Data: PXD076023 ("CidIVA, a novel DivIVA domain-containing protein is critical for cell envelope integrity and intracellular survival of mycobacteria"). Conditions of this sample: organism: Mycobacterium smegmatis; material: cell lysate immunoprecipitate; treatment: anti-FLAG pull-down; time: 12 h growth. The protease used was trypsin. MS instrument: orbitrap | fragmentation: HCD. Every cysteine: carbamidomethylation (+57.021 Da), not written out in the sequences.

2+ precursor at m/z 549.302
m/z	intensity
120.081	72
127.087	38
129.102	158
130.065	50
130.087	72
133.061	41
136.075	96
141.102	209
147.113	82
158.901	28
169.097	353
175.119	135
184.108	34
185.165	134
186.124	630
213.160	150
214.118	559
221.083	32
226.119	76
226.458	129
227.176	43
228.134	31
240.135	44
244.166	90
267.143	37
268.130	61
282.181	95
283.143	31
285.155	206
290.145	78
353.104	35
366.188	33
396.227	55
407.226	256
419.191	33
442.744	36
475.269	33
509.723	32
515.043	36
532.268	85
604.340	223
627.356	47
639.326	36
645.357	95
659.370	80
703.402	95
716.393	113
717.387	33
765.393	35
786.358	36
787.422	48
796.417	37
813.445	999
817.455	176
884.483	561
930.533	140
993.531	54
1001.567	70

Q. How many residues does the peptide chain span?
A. Number of residues: 10.

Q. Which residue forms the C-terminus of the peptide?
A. It is arginine (R).

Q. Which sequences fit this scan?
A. {"NVAPALLEDR": 0.99}

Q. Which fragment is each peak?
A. int. AP-CO 141.102; int. AP 169.097; y1+ 175.119; a2+ 186.124; b2+ 214.118; int. LL 227.176; int. APA 240.135; b3-H2O+ 267.143; b3-NH3+ 268.130; int. PAL 282.181; b3+ 285.155; y2+ 290.145; y7++ 407.226; y3+ 419.191; y8++ 442.744; y4+ 532.268; y5+ 645.357; y6+ 716.393; y7-NH3+ 796.417; y7+ 813.445; y8+ 884.483

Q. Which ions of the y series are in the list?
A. y1, y2, y3, y4, y5, y6, y7 and y8.

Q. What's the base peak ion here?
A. mz=813.445; ion=y7+; description=the last 7 residues (PALLEDR), charge 1+

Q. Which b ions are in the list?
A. b2 and b3.